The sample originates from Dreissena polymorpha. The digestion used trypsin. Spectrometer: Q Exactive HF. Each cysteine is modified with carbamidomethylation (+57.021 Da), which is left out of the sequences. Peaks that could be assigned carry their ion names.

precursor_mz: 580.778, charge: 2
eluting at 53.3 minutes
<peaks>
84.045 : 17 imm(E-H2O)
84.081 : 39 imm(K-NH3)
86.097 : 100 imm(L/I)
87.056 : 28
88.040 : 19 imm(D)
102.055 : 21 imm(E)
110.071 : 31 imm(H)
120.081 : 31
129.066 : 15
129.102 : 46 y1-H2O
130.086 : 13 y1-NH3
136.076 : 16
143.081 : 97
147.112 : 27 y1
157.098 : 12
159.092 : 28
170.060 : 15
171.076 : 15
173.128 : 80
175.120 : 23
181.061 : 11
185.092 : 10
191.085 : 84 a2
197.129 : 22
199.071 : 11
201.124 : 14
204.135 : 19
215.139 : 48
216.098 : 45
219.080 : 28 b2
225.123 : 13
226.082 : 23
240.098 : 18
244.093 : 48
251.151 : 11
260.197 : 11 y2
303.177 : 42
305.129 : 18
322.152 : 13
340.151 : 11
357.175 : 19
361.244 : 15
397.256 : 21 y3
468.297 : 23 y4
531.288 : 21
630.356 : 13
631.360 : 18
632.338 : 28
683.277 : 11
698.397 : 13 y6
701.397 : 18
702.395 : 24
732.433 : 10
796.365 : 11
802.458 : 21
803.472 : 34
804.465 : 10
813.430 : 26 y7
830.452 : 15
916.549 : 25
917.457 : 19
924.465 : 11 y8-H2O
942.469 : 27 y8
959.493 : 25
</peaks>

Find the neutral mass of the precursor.
1159.541 Da, the result of (m/z minus 1.00728) times 2.

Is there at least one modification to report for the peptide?
No reportable modification.

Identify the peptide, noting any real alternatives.
SMEDMVAHLK
Estimated probability: 99%
Alternative assignments: -